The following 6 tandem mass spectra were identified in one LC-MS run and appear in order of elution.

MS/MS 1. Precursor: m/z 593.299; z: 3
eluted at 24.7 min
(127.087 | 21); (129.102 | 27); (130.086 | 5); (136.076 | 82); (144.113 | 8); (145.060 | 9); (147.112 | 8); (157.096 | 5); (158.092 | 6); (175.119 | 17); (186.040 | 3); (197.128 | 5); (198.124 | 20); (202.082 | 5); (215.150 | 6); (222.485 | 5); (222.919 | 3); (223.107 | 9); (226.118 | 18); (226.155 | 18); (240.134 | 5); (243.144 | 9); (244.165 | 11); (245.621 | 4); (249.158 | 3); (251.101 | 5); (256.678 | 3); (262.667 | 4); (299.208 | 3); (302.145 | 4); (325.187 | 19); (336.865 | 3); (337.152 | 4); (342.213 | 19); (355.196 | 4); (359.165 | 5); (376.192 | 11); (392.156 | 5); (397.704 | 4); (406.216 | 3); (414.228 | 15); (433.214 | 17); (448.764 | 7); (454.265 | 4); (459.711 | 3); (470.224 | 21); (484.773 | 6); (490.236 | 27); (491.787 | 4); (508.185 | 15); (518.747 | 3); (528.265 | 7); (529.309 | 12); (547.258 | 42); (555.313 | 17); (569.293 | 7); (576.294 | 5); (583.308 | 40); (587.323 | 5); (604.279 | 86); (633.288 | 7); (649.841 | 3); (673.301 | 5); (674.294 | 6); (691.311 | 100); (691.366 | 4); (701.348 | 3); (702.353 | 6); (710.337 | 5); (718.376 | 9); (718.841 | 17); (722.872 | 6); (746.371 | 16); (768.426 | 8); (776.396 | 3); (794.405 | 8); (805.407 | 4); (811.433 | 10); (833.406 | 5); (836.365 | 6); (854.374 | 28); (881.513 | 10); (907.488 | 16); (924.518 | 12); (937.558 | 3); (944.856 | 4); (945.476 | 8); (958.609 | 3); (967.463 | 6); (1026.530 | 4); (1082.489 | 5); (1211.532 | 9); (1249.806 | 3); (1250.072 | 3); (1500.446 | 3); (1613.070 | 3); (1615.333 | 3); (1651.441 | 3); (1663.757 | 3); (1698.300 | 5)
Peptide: (carb)-KAVPKEDIYSGGGGGGSR [confident]
Mods: carbamylation on the N-terminus | Calculated monoisotopic mass: 1776.8755 Da | Protein match: Heterogeneous nuclear ribonucleoprotein A0 (HNRNPA0, Q13151) | Residues the ladder does not order: K1-A2, P4-K5, G15-S17
Annotation: 136.076 = imm(Y), 144.113 = a1, 145.060 = SG internal, 158.092 = y1-17, 175.119 = y1, 197.128 = VP internal, 202.082 = SGG internal, 215.150 = a2, 223.107 = YS-28 internal, 226.118 = b2-17, 226.155 = PK internal, 243.144 = b2, 245.621 = y6^2, 251.101 = YS internal, 302.145 = y3-17, 325.187 = b3-17, 337.152 = y9-18^2, 342.213 = b3, 355.196 = PKE internal, 359.165 = y4-17, 376.192 = y4, 397.704 = b7-17^2, 406.216 = b7^2, 433.214 = y5, 454.265 = VPKE internal, 470.224 = PKED internal, 490.236 = y6, 547.258 = y7, 583.308 = PKEDI internal, 604.279 = y8, 673.301 = y9-18, 674.294 = y9-17, 691.311 = y9, 710.337 = y15-17^2, 718.841 = y15^2, 746.371 = PKEDIY internal, 794.405 = b7-17, 811.433 = b7, 836.365 = y10-18, 854.374 = y10, 907.488 = b8-17, 924.518 = b8, 967.463 = y11, 1082.489 = y12, 1211.532 = y13

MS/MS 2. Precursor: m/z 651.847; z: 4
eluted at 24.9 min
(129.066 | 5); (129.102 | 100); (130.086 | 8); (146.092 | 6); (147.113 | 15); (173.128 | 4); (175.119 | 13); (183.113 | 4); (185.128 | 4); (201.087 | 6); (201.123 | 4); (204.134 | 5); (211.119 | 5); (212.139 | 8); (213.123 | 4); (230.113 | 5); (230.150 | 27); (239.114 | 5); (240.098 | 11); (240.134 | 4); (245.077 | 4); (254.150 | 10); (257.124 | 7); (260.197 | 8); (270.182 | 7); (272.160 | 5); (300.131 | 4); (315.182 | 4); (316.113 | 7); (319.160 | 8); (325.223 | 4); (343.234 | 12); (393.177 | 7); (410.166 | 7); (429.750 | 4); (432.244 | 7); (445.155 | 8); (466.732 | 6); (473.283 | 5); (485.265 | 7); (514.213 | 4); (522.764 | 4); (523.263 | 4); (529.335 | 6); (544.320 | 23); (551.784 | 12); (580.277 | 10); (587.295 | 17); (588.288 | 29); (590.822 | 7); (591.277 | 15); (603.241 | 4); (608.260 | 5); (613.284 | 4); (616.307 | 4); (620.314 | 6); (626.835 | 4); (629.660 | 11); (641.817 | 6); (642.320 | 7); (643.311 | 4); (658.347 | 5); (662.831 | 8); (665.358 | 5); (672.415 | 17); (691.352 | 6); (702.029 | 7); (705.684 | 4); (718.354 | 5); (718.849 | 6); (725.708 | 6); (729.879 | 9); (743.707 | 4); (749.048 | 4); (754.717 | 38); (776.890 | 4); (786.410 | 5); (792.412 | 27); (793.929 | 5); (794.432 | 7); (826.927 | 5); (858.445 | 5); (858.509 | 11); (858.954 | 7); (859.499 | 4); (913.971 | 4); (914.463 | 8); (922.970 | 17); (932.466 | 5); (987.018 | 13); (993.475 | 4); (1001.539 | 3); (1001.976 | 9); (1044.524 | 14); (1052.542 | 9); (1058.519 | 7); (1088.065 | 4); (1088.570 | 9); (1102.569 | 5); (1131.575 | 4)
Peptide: TKISAMKEEKEQLSAERQEQIK [confident]
Mods: none | Calculated monoisotopic mass: 2603.3589 Da | Protein match: Structural maintenance of chromosomes protein 3 (SMC3, Q9UQE7) | Residues the ladder does not order: T1-K2, Q12-L13, A15-Q20
Annotation: 129.102 = y1-18, 130.086 = y1-17, 147.113 = y1, 212.139 = b2-18, 213.123 = b2-17, 230.150 = b2, 254.150 = b7^3, 260.197 = y2, 272.160 = ISA internal, 325.223 = b3-18, 343.234 = b3, 658.347 = y16^3, 665.358 = y11^2, 702.029 = y17^3, 725.708 = y18^3, 729.879 = y12^2, 754.717 = y19^3, 792.412 = y20^3, 793.929 = y13^2, 794.432 = y13^2 13C, 858.445 = y14^2, 858.954 = y14^2 13C, 913.971 = y15-18^2, 914.463 = y15-17^2, 922.970 = y15^2, 987.018 = y16^2, 1001.539 = y8, 1052.542 = y17^2, 1088.065 = y18^2, 1088.570 = y9, 1131.575 = y19^2

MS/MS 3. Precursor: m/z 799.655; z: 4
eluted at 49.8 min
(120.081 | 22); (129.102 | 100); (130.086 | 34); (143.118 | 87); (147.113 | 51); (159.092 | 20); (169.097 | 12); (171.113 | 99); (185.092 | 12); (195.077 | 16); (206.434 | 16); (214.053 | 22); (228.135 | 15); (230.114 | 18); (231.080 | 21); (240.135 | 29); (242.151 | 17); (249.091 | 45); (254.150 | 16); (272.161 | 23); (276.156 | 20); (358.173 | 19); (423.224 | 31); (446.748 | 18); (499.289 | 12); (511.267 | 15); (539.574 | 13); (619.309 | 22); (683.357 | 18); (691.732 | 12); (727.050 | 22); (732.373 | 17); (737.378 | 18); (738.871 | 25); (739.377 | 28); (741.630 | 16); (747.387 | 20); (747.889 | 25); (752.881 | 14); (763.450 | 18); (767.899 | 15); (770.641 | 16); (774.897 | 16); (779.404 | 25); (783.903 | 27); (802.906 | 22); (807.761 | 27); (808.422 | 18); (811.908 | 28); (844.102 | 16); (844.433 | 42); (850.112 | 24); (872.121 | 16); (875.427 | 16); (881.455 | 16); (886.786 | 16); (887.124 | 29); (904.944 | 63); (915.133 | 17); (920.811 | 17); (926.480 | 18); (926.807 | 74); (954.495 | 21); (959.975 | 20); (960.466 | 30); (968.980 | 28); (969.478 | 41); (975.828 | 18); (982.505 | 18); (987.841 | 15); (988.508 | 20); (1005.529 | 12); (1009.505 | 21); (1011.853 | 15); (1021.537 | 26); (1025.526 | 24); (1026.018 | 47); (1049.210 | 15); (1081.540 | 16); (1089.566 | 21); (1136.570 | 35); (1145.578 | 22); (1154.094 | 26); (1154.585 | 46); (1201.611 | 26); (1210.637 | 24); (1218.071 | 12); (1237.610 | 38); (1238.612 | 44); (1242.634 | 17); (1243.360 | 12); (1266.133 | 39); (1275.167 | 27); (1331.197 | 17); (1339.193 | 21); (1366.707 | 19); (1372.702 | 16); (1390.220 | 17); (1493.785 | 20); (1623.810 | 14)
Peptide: VATM(ox)TQQLEKLQWEQKTDEERLAFEK [confident]
Mods: oxidation on M4 | Calculated monoisotopic mass: 3194.5918 Da | Protein match: Structural maintenance of chromosomes protein 1B (SMC1B, Q8NDV3) | Residues the ladder does not order: T5-Q6, R21-A23
Annotation: 120.081 = imm(F), 129.102 = y1-18, 130.086 = y1-17, 143.118 = a2, 147.113 = y1, 159.092 = imm(W), 171.113 = b2, 230.114 = TQ internal, 231.080 = TM(ox)-18 internal, 242.151 = QL internal, 249.091 = TM(ox) internal, 254.150 = b3-18, 272.161 = b3, 276.156 = y2, 358.173 = TQQ internal, 423.224 = y3, 446.748 = y7^2, 499.289 = QLEK internal, 511.267 = y8^2, 619.309 = y10^2, 683.357 = y11^2, 738.871 = y12-17^2, 739.377 = y12-17^2 13C, 747.387 = y12^2, 747.889 = y12^2 13C, 763.450 = y6, 774.897 = y25^4, 802.906 = y13-18^2, 811.908 = y13^2, 850.112 = y20^3, 904.944 = y14^2, 926.480 = y22^3, 954.495 = b9-64, 959.975 = y15-18^2, 960.466 = y15-17^2, 968.980 = y15^2, 969.478 = y15^2 13C, 1021.537 = y8, 1025.526 = y16^2, 1089.566 = y17^2, 1136.570 = y9, 1145.578 = y18-17^2, 1154.094 = y18^2, 1201.611 = y19-18^2, 1210.637 = y19^2, 1237.610 = y10, 1238.612 = y10 13C, 1242.634 = b11-17, 1266.133 = y20-17^2, 1493.785 = y12

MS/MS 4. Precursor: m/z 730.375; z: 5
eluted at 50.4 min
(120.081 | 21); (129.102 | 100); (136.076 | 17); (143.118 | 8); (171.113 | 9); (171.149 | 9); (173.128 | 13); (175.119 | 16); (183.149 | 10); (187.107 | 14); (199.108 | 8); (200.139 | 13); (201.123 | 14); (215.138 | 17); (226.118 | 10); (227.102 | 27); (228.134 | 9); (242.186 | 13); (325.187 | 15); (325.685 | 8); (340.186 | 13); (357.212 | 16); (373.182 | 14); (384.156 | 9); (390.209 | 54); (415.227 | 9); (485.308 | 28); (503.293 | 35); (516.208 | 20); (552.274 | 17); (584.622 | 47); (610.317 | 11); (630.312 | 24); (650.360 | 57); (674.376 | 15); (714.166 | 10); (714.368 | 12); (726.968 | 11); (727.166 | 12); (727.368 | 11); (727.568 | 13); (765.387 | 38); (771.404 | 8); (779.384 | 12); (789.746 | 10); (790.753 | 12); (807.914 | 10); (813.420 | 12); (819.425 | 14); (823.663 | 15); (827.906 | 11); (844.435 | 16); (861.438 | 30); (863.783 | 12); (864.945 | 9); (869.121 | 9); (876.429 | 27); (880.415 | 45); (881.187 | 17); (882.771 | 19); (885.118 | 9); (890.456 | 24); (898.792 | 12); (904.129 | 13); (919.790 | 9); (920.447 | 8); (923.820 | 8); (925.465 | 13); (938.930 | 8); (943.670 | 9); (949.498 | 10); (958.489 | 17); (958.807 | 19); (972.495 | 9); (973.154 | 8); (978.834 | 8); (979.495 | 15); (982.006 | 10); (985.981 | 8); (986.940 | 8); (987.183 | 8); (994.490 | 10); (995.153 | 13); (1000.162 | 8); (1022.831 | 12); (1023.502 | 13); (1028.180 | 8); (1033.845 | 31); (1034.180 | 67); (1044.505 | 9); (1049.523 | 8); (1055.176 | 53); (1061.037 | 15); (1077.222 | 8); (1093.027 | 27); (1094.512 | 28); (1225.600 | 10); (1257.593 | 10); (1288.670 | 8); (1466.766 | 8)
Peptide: KDIKPEYQYM(ox)PRPGLRPAPNSVDVDDFINTR [probable]
Mods: oxidation on M10 | Calculated monoisotopic mass: 3646.8202 Da | Protein match: Cadherin-11 (CDH11, P55287) | Residues the ladder does not order: K1-I3, E6-Y7, Y9-V22, N29-T30
Annotation: 120.081 = imm(F), 136.076 = imm(Y), 175.119 = y1, 226.118 = b2-18, 227.102 = b2-17, 325.685 = y5^2, 340.186 = b3-17, 357.212 = b3, 373.182 = y3-17, 390.209 = y3, 485.308 = b4, 503.293 = y4, 650.360 = y5, 726.968 = p-17^5, 727.166 = p-17^5 13C, 727.368 = p-17^5 13C2, 727.568 = p-17^5 13C3, 765.387 = y6, 880.415 = y7, 882.771 = y23^3, 890.456 = b23^3, 925.465 = y24^3, 979.495 = y8, 1000.162 = b26^3, 1022.831 = y26^3, 1055.176 = y27^3, 1094.512 = y9

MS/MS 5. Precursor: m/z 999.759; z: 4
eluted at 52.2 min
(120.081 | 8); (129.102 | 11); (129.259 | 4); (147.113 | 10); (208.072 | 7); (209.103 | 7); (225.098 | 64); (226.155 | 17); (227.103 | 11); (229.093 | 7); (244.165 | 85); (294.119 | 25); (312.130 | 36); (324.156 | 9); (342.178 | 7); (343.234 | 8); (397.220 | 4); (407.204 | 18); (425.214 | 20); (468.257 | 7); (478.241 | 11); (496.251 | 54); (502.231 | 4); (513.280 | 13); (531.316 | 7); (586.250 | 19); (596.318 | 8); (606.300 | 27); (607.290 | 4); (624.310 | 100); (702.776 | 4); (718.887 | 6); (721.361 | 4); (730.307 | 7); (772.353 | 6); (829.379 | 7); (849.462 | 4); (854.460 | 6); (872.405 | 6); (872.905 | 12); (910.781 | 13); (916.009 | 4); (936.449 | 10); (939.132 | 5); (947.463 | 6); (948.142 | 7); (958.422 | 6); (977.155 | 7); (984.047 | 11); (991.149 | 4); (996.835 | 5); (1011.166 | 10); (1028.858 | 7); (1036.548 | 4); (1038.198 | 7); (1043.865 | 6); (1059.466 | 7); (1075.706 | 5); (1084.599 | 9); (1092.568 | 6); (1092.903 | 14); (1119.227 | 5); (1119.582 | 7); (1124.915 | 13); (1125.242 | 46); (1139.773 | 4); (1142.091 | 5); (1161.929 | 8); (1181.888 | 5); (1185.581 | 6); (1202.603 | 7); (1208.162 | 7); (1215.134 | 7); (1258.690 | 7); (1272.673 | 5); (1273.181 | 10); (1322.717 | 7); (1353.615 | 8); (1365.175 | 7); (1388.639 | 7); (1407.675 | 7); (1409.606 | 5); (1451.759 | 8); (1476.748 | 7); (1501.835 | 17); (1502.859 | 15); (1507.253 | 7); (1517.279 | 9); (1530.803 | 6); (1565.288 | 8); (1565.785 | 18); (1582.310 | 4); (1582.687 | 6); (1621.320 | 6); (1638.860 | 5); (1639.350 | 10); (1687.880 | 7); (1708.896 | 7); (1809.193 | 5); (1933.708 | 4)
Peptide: SHSLAQPPEFDSGVETFSIHAEKPKYQINNISTVPK [probable]
Mods: none | Calculated monoisotopic mass: 3995.0065 Da | Protein match: Tight junction protein 1 (TJP1, Q07157) | Residues the ladder does not order: S1-H2, P8-E9, D11-G13, T16-I19, H20-K23, P24-I31, S32-T33
Annotation: 120.081 = imm(F), 129.102 = y1-18, 147.113 = y1, 209.103 = HA internal, 225.098 = b2, 226.155 = y2-18, 227.103 = PE internal, 229.093 = NN internal, 244.165 = y2, 294.119 = b3-18, 312.130 = b3, 324.156 = PPE internal, 342.178 = INN internal, 343.234 = y3, 397.220 = a4, 407.204 = b4-18, 425.214 = b4, 468.257 = a5, 478.241 = b5-18, 496.251 = b5, 531.316 = y5, 586.250 = PPEFD internal, 596.318 = a6, 606.300 = b6-18, 607.290 = b6-17, 624.310 = b6, 721.361 = b7, 854.460 = y8-18, 947.463 = b9, 984.047 = y17^2, 1092.568 = y29^3, 1092.903 = y29^3 13C, 1124.915 = y30^3, 1125.242 = y30^3 13C, 1208.162 = y21^2, 1258.690 = y11-18, 1272.673 = y22^2, 1273.181 = y22^2 13C, 1353.615 = b13, 1451.759 = y26^2, 1501.835 = y13

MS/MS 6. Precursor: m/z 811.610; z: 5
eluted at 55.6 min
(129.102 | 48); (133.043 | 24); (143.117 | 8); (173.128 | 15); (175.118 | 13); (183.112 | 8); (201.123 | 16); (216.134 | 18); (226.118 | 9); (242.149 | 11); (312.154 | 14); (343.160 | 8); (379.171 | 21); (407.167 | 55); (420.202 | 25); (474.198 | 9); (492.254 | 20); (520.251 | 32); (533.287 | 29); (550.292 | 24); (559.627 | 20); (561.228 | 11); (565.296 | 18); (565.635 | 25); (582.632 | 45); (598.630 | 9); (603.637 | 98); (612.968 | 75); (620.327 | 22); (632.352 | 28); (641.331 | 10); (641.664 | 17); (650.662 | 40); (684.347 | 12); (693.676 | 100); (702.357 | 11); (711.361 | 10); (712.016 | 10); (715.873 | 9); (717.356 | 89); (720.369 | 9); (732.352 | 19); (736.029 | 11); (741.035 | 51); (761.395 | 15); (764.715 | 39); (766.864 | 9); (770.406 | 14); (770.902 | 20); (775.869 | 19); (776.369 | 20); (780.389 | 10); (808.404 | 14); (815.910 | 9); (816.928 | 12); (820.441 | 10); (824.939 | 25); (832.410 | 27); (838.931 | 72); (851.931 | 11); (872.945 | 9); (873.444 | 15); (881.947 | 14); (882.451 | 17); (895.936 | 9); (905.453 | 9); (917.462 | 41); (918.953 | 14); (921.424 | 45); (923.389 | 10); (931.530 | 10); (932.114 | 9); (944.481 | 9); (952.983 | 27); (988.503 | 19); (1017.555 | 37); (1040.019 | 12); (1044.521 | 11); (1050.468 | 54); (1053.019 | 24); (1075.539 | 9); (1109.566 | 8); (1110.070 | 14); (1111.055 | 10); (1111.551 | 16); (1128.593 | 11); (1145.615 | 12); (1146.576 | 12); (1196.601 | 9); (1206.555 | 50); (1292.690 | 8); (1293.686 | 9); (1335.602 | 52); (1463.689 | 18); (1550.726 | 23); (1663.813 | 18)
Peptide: (pyro)-QGTHITVVSHSRPVGHC(cam)LEAAAVLSKEGVEC(cam)EVINMR [confident]
Mods: cyclisation to pyroglutamate on the N-terminus, carbamidomethylation on C17 and carbamidomethylation on C31 | Calculated monoisotopic mass: 4052.9983 Da | Protein match: Pyruvate dehydrogenase E1 component subunit beta, mitochondrial (PDHB, P11177) | Residues the ladder does not order: Q1-H4, T6-V7, V8-G15, G28-V29, N35-M36
Annotation: 133.043 = imm(C(cam)), 173.128 = TV-28 internal, 175.118 = y1, 183.112 = TV-18 internal, 201.123 = TV internal, 216.134 = SK internal, 242.149 = AAV internal, 343.160 = EAAA internal, 379.171 = a4, 407.167 = b4, 420.202 = y3, 474.198 = C(cam)LEA internal, 492.254 = a5, 520.251 = b5, 533.287 = y4, 559.627 = b16^3, 612.968 = b17^3, 632.352 = y5, 650.662 = b18^3, 693.676 = b19^3, 702.357 = y19^3, 717.356 = b20^3, 720.369 = b7, 732.352 = y12^2, 741.035 = b21^3, 761.395 = y6, 764.715 = b22^3, 766.864 = y13-18^2, 770.406 = b15^2, 770.902 = b15^2 13C, 775.869 = y13^2, 776.369 = y13^2 13C, 832.410 = y14^2, 838.931 = b16^2, 872.945 = y15-18^2, 873.444 = y15-18^2 13C, 881.947 = y15^2, 882.451 = y15^2 13C, 917.462 = y16^2, 918.953 = b17^2, 921.424 = y7, 952.983 = y17^2, 988.503 = y18^2, 1040.019 = b19^2, 1050.468 = y8, 1053.019 = y19^2, 1075.539 = b20^2, 1109.566 = y20^2, 1110.070 = y20^2 13C, 1111.055 = b21^2, 1111.551 = b21^2 13C, 1146.576 = b22^2, 1206.555 = y10, 1335.602 = y11, 1463.689 = y12, 1550.726 = y13, 1663.813 = y14

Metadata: The biological source of the sample is Homo sapiens. Experimental condition: clinical group: histologically normal; time: fetal; material: ovary; extract: basic reversed-phase peptide fractionation; method: basic reversed-phase fractionation, LTQ Orbitrap Elite; fraction: 22. The enzyme used for digestion was trypsin. Ions fragmented via HCD.